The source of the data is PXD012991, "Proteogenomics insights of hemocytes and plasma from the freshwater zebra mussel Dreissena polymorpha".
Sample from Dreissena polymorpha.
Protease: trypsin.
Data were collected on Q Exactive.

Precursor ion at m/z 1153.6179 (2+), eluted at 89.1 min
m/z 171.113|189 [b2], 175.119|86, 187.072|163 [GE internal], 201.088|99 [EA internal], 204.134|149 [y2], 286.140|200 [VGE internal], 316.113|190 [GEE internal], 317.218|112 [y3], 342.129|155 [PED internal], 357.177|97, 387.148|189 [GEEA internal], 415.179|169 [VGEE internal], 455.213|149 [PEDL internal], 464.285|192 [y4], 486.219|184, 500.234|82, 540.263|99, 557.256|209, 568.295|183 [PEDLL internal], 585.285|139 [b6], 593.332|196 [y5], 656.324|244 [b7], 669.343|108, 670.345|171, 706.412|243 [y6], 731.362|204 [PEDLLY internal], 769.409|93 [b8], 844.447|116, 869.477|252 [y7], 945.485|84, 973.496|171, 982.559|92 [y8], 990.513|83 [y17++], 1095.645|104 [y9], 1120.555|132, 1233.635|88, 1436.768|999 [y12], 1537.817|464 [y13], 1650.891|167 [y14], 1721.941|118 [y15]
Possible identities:
#1 AVVGEEALTPEDLLYLEFLGK | very high
Theoretical neutral mass: 2305.2093 Da
Precursor error: +5.2 ppm
Matched intensity: 77%
Bonds covered: 14 of 20
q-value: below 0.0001
From protein: Vacuolar proton pump subunit B (DPMN_165853, A0A9D4EXM6)
Precursor neutral mass: 2305.221 Da